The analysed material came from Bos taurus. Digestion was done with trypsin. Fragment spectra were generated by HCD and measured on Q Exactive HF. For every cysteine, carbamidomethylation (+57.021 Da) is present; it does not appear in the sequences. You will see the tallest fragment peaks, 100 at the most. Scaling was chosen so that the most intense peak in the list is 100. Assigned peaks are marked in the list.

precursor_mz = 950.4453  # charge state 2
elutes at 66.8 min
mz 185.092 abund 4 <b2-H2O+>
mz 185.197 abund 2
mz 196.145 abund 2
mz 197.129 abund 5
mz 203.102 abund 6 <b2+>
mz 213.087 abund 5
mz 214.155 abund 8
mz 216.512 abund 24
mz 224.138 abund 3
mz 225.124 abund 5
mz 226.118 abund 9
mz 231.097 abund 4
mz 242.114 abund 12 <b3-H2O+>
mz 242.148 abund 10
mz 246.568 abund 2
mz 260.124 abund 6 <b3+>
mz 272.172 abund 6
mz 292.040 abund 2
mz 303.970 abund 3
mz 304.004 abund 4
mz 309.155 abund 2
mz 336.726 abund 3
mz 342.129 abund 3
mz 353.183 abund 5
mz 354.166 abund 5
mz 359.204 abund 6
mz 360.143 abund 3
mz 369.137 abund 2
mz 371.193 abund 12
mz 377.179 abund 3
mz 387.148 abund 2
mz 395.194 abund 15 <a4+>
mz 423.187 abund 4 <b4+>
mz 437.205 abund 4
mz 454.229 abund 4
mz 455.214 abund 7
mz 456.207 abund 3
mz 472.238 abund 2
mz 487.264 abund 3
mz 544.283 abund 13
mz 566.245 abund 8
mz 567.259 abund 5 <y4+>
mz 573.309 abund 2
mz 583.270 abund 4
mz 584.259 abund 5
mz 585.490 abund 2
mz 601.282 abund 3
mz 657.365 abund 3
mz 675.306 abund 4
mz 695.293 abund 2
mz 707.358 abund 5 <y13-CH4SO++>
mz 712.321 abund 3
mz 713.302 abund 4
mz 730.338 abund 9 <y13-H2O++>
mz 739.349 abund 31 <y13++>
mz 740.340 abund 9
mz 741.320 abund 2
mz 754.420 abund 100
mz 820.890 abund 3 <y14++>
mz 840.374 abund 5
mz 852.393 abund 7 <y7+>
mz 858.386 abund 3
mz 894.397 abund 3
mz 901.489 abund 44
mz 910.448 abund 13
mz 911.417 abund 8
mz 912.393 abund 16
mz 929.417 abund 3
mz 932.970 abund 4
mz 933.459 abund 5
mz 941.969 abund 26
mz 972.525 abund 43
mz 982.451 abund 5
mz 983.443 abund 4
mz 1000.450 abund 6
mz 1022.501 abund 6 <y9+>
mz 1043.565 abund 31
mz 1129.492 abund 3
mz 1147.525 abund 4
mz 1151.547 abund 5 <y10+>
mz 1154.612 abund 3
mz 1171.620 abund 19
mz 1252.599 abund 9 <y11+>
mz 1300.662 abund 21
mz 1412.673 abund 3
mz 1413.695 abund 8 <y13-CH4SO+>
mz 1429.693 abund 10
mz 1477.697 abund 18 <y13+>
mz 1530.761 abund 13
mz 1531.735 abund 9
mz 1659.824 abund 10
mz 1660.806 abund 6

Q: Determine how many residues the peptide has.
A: It contains 17 residues.

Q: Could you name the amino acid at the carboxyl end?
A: Lysine [K].

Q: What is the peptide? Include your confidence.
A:
  TTGYPQTEGLLGDCM[+15.9949]LK	secure, 99%
Likely interfering peptide: QLETEEQAAFPLGGASPR (2+, m/z 950.98): b2+ 242.15, y2+ 272.17, y3+ 359.20, b3+ 371.19, b4+ 472.24, y5+ 487.26, y6+ 544.28, b5+ 601.28, y7+ 657.37, y8+ 754.42, b7+ 858.39, y9+ 901.49, b8+ 929.42, y10+ 972.53, b9+ 1000.45, y11+ 1043.57, b10+ 1147.53, y12+ 1171.62, y13+ 1300.66, y15+ 1530.76